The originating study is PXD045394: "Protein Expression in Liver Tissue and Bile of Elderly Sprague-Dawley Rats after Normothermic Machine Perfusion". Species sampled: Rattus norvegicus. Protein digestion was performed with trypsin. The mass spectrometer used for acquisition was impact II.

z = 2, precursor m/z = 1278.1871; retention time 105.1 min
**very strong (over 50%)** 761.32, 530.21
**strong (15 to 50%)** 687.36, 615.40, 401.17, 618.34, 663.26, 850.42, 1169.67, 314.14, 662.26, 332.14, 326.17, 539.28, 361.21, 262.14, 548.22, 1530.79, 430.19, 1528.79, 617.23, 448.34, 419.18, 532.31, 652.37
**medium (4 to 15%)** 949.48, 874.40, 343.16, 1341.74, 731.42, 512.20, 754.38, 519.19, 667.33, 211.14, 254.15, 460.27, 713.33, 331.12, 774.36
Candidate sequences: {"VNPVEIGAESLASLLIVYPWTQR": "60%"}
Precursor neutral mass: 2554.360 Da
Identified fragments:
- 687.36: y5
- 850.42: y6
- 949.48: y7
- 539.28: b5
- 652.37: b6